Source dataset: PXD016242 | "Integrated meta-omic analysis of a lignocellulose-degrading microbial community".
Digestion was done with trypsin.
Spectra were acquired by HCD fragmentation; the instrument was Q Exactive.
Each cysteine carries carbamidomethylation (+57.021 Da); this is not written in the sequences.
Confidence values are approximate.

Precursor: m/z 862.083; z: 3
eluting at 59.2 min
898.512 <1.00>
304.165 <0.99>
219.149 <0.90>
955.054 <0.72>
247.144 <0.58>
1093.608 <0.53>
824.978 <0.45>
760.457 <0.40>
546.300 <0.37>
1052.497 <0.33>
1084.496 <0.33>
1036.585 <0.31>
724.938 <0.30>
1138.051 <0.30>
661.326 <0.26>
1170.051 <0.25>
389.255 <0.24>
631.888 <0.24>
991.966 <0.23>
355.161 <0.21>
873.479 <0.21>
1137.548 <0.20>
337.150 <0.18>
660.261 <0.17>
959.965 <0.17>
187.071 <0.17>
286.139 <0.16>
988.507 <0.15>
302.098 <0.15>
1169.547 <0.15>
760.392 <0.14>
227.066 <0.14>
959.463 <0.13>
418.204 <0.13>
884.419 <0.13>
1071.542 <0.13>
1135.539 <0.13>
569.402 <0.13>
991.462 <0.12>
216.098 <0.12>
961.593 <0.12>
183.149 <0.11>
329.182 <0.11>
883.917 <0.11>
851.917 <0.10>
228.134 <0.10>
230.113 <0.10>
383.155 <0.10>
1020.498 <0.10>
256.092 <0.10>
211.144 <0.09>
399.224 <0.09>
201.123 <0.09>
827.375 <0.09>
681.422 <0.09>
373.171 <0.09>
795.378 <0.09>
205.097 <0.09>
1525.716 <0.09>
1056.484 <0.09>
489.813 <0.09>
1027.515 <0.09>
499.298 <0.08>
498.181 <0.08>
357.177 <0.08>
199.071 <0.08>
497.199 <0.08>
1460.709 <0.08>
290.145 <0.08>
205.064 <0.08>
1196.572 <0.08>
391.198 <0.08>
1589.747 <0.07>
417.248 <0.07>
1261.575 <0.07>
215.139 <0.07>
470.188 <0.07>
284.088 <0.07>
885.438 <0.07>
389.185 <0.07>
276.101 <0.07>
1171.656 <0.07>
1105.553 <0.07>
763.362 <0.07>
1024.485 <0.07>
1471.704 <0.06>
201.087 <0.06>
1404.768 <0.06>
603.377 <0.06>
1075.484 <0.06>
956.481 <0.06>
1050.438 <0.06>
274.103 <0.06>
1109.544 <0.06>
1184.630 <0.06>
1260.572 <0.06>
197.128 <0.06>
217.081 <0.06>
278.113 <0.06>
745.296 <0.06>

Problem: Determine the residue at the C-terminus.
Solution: R, arginine.

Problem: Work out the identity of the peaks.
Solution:
m/z 304.17: b3
m/z 219.15: a2
m/z 247.14: b2
m/z 546.30: y4
m/z 1052.50: y18-CH4SO++
m/z 1084.50: y18++
m/z 1138.05: y20-CH4SO++ iso1
m/z 661.33: y5
m/z 1170.05: y20++ iso1
m/z 389.26: a4
m/z 991.97: y16++ iso1
m/z 873.48: y7
m/z 1137.55: y20-CH4SO++
m/z 959.97: y16-CH4SO++ iso1
m/z 988.51: y8
m/z 1169.55: y20++
m/z 760.39: y6
m/z 959.46: y16-CH4SO++
m/z 418.20: y3
m/z 884.42: y14++ iso1
m/z 1071.54: y9-CH4SO
m/z 1135.54: y9
m/z 991.46: y16++
m/z 329.18: internal SQL
m/z 883.92: y14++
m/z 851.92: y14-CH4SO++
m/z 228.13: internal GIG
m/z 256.09: internal GES-H2O
m/z 827.38: y13++
m/z 795.38: y13-CH4SO++
m/z 357.18: internal GIGE
m/z 1460.71: y12-CH4SO
m/z 290.15: y2
m/z 1589.75: y13-CH4SO
m/z 417.25: b4
m/z 274.10: internal GES
m/z 1184.63: y10-CH4SO

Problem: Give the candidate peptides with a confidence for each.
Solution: VFGIGESQLEEM[Oxidation]IM[Oxidation]DLVDKQDR - secure

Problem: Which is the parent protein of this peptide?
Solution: Putative competence-damage inducible protein (cinA, A3DEA5, Acetivibrio thermocellus), residues 183 to 204.